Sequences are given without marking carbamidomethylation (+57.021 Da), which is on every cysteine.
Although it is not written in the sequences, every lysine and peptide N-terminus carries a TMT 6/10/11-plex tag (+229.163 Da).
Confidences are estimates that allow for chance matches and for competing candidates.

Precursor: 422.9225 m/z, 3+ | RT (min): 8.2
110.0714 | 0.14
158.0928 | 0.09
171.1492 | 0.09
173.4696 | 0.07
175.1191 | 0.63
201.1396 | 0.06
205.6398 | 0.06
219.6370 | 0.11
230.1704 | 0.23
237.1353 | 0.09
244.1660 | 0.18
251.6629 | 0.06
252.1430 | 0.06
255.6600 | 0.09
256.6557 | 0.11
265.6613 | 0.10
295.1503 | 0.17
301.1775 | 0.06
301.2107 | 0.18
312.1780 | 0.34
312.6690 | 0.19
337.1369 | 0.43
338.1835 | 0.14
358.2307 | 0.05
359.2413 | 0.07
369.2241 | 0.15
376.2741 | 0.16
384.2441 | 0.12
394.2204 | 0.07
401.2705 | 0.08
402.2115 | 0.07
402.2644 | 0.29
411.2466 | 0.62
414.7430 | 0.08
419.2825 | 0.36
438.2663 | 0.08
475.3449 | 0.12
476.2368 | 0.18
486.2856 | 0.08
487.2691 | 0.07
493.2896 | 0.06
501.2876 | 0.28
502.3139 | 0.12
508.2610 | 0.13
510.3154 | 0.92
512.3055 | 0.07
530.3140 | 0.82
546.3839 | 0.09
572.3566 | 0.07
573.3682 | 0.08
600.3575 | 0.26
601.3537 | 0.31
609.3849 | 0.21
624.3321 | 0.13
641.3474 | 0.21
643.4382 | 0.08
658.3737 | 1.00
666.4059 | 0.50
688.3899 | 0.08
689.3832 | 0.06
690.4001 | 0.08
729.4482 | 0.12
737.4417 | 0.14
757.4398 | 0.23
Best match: ATQAGVVVHR
Conf.: 99%
Modifications: only the fixed ones
Chemical formula: C52[13C]4H96N17[15N]O15
Precursor error: +3.9 ppm
Intensity explained: 61%
Cleavages seen: 8 of 9
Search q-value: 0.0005
Protein's organism: Chlamydomonas reinhardtii
Labelled peaks: 175.1191 y1+ +R, 312.1780 y2+ +H, 411.2466 y3+ +V, 510.3154 y4+ +V, 255.6600 y4++, 609.3849 y5+ +V, 666.4059 y6+ +G, 737.4417 y7+ +A, 369.2241 y7++, 301.2107 b1+ +A, 530.3140 b3+ +TQ, 601.3537 b4+ +A, 658.3737 b5+ +G, 757.4398 b6+ +V, 158.0928 y1-NH3+, 295.1503 y2-NH3+, 394.2204 y3-NH3+, 493.2896 y4-NH3+, 384.2441 b2-H2O+, 512.3055 b3-H2O+, 641.3474 b5-NH3+, 502.3139 a3+, 729.4482 a6+, 237.1353 int. VH, 110.0714 immonium H, 230.1704 cleaved tag

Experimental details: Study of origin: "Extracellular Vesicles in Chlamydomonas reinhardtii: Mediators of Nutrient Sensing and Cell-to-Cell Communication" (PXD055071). Sample species: Chlamydomonas reinhardtii. The sample: material: extracellular vesicles from culture medium. Proteolytic enzyme: trypsin. MS/MS on Orbitrap Fusion, fragmentation by HCD.